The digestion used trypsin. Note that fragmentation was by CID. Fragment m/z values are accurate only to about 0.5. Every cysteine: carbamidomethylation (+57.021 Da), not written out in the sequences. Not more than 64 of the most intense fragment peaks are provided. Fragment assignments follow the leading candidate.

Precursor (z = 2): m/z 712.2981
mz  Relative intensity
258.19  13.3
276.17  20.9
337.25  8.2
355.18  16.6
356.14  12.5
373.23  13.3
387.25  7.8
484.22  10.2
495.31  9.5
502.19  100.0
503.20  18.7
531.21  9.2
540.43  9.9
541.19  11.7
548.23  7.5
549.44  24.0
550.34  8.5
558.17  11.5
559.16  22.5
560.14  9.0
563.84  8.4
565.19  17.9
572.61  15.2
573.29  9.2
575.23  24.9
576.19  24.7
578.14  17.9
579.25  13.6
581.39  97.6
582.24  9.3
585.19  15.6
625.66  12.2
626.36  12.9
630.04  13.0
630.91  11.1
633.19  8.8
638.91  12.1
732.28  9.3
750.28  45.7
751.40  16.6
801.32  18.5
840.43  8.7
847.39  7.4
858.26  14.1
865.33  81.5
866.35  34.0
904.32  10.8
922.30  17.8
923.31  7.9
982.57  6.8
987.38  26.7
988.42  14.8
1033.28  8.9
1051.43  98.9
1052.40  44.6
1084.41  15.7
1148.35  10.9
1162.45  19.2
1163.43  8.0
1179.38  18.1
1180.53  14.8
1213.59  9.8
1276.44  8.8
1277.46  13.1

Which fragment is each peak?
276.17 y2, 502.19 y4, 750.28 y6, 865.33 y7, 1051.43 y8, 1179.38 y9, 1276.44 y10, 638.91 y10++, 373.23 b3, 559.16 b4, 922.30 b7, 1148.35 b9, 1277.46 b10, 387.25 y3-H2O, 484.22 y4-H2O, 732.28 y6-H2O, 847.39 y7-H2O, 1162.45 y9-NH3, 581.39 y9-H2O++, 355.18 b3-H2O, 541.19 b4-H2O, 904.32 b7-H2O, 531.21 a4, 503.20 y4 isotope, 560.14 b4 isotope, 751.40 y6 isotope, 866.35 y7 isotope, 923.31 b7 isotope, 1052.40 y8 isotope, 1163.43 y9-NH3 isotope, 1180.53 y9 isotope

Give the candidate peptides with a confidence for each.
1. M[+15.9949]PQWDM[+15.9949]TPEEK | 99%

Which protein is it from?
LemA family protein (B9G79_12725, A0A1Z3NA67, Bdellovibrio bacteriovorus), residues 175 to 185.

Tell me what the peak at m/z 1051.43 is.
The identity of the m/z 1051.43 peak is y8: the last 8 residues (WDMTPEEK), charge 1+.

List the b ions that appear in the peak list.
b3, b4, b7, b9 and b10.